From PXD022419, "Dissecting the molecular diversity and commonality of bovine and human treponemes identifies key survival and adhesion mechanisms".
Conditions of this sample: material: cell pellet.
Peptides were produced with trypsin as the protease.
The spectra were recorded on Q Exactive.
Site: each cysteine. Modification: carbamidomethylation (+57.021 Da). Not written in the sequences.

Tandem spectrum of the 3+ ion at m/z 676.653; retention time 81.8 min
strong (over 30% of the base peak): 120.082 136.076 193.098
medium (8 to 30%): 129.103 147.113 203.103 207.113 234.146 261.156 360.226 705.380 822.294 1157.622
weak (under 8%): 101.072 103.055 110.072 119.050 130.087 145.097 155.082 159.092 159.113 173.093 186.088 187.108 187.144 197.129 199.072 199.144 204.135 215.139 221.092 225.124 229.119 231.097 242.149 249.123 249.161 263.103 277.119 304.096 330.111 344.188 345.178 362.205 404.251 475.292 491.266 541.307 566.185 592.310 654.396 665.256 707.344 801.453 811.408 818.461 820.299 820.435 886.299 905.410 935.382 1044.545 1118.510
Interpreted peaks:
- y1, 147.113
- y2, 234.146
- y3, 362.205
- y4, 475.292
- y6, 705.380
- y7, 818.461
- y8^2, 491.266
- y1-H2O, 129.103
- y1-NH3, 130.087
- y3-NH3, 345.178
- y3-NH3^2, 173.093
- int LT-CO, 187.144
- int LT-H2O, 197.129
- int TE-CO, 203.103
- int LT, 215.139
- int TE, 231.097
- int LQ, 242.149
- int DF, 263.103
- imm. Q, 101.072
- imm. F, 120.082
- imm. Y, 136.076
- imm. W, 159.092
Call: WSYNDFYAYLTELQSK (prob. 90%)
Modified residues: none
Chemical formula: C96H130N20O29
Backbone bonds with an ion: 7 of 15